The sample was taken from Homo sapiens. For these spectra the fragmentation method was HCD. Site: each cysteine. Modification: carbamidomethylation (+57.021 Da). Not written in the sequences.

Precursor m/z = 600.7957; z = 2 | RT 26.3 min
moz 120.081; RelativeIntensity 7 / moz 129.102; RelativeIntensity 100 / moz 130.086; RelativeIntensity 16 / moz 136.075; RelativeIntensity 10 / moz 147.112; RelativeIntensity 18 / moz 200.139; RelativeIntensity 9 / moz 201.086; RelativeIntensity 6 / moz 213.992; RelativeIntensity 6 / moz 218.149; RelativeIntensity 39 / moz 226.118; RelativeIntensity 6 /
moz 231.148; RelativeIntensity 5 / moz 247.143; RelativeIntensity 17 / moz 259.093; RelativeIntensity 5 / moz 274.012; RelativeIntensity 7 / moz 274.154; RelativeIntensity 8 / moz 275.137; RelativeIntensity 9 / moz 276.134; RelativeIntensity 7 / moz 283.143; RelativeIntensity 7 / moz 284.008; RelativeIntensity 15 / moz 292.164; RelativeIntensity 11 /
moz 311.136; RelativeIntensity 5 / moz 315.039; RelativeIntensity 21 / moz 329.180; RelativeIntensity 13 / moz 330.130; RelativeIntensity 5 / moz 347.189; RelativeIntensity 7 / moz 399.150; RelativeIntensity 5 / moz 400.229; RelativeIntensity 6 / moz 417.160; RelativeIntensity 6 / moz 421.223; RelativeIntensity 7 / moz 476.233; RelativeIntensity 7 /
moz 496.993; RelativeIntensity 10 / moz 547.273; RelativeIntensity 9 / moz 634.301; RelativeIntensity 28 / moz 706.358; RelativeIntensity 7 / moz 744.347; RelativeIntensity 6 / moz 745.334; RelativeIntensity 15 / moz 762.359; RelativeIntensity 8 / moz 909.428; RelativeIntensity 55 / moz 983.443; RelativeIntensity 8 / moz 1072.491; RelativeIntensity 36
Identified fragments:
147.112 → y1
218.149 → y2
347.189 → y3
476.233 → y4
547.273 → y5
634.301 → y6
762.359 → y7
909.428 → y8
1072.491 → y9
292.164 → b2
983.443 → b8
129.102 → y1-H2O
130.086 → y1-NH3
200.139 → y2-H2O
329.180 → y3-H2O
744.347 → y7-H2O
745.334 → y7-NH3
274.154 → b2-H2O
275.137 → b2-NH3
421.223 → b3-H2O
201.086 → int. AE
259.093 → int. EE
276.134 → int. FQ
283.143 → int. YF-CO
311.136 → int. YF
330.130 → int. AEE
417.160 → int. SAEE
120.081 → imm. F
136.075 → imm. Y
Leading candidate: KYFQSAEEAK (confident, 99%)
Modifications: none | Elemental formula: C54H81N13O18 | Monoisotopic mass: 1199.5823 Da | Mass error: -4.5 ppm | Cleavages seen: 9 of 9 | From protein: tRNA (adenine(37)-N6)-methyltransferase (TRMO, Q9BU70) | Residues: 363-372